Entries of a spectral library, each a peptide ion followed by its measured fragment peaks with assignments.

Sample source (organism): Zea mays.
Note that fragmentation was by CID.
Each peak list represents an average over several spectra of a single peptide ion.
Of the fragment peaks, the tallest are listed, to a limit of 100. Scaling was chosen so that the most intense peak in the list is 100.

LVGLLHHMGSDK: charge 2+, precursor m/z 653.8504
270.177 28 b3
297.151 14
315.161 11
355.265 14 a4
383.261 15 b4
396.217 13
406.185 22 y4
469.264 10
519.254 11 y9++
530.319 8
537.220 22 y5
547.764 59 y10++
558.308 10
580.789 12 b11++
597.299 45 y11++
605.404 9 a6
633.398 18 b6
636.327 12
644.833 21 precursor-H2O++
665.237 11
674.283 63 y6
746.369 8
770.453 13 b7
793.331 10 y7-H2O
795.419 6
811.339 75 y7
891.465 47
892.468 100
901.495 15 b8
924.422 53 y8
937.519 17
948.425 13
1037.502 12 y9
1077.529 8
1078.566 9
1094.528 71 y10
1149.607 8
1160.581 8 b11
Reliability: almost certain

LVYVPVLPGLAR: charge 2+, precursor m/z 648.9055
213.155 4 b2
235.139 3
331.196 3
376.216 24 b3
411.756 7 y8++
447.289 5 a4
475.283 6 b4
496.279 2 y5-NH3
513.305 11 y5
572.335 1 b5
626.389 7 y6
725.456 5 y7
805.482 2 y8-NH3
822.508 100 y8
921.575 9 y9
1084.638 9 y10
Reliability: almost certain

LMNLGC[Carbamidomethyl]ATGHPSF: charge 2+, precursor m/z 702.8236
200.135 6
243.136 6
245.128 17 b2
271.134 50
272.168 6
350.165 22 y3
359.169 51 b3
360.158 5
361.104 5
372.186 8
384.216 7
395.224 5
416.187 7 internal-MNLG
430.216 5
444.257 10 a4
454.219 6
461.195 6
472.255 6 b4
476.249 13
484.250 8
487.223 9 y4
513.208 5
523.729 8 y10++
527.188 7
540.748 6
542.272 7
556.225 14
572.736 5
577.301 16
580.263 5
580.754 6 y11++
581.262 11
584.212 23
599.264 7
612.269 7
614.320 14
618.801 8
628.250 9
628.264 6
645.286 18 y6
645.320 13
646.281 16 y12++
646.333 6
648.332 20
657.339 5
661.321 7
669.302 8
671.292 6 b6-H2O
671.312 10
671.327 8
686.295 6
694.309 17 precursor-NH3++
694.836 8
695.323 8
697.299 10
716.327 26 y7
719.374 25
726.355 5
738.394 5
742.320 6 b7-H2O
754.336 9
757.418 5
760.342 6 b7
783.352 6
789.324 7
789.331 10
789.357 6
794.399 5
806.403 73
807.421 6
811.350 13
813.340 7
821.437 6
830.385 6
832.433 5
833.415 6
838.396 6
847.391 8
866.410 6
876.360 44 y8
895.411 9
931.508 9
933.379 100 y9
937.447 33
975.480 5
992.464 8
993.452 10
1006.463 10
1016.448 5
1024.479 85
1042.554 6
1046.470 18 y10
1065.443 5
1065.466 8
1065.495 5
1106.466 6
1119.554 9
1137.558 72
1139.552 7
1160.499 20 y11
Reliability: almost certain